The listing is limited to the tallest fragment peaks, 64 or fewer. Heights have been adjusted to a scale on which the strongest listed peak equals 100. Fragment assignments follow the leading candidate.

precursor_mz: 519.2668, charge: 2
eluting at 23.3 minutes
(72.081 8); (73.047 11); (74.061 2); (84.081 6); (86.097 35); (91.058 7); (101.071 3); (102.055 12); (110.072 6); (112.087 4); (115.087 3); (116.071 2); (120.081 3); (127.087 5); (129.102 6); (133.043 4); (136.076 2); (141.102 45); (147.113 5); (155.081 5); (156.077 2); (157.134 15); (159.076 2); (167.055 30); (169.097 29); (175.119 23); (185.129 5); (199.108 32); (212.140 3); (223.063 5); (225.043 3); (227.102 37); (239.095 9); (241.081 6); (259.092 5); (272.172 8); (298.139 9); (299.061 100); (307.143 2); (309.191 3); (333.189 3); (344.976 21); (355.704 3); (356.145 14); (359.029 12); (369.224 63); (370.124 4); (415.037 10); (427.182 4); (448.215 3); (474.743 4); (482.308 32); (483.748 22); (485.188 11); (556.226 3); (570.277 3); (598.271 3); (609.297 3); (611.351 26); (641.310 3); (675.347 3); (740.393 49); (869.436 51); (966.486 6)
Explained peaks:
* 369.224 = y3
* 869.436 = y7
* 740.393 = y6
* 141.102 = a2
* 227.102 = internal PE
* 86.097 = imm. L/I
* 482.308 = y4
* 199.108 = internal PE-CO
* 169.097 = b2
* 611.351 = y5
* 175.119 = y1
* 483.748 = y8++
* 356.145 = internal PEE
* 102.055 = imm. E
* 485.188 = internal PEEE
* 298.139 = b3
* 272.172 = y2
* 966.486 = y8
* 241.081 = internal EE-H2O
* 259.092 = internal EE
* 427.182 = b4
* 474.743 = y8-H2O++
* 112.087 = imm. R-NH3
* 598.271 = internal PEEEL
* 556.226 = b5
Likeliest peptide: APEEELPPR 99%
PTMs: none | Chemical formula: C45H72N12O16 | Calculated monoisotopic mass: 1036.5189 Da | Mass error: +0.1 ppm | Share of listed intensity explained: 62% | Residues the ladder does not order: none

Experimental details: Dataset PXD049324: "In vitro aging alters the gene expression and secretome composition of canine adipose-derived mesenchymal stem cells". The sample under study is from Canis lupus familiaris. The sample: strain: adipose-derived mesenchymal stem cells; material: secretome (conditioned culture medium); health: healthy donor; medium: serum-free DMEM low glucose, 48 h; extract: TCA/deoxycholate protein precipitation, trypsin digest. Proteins were proteolysed with trypsin. The measurements were made on Q Exactive Plus.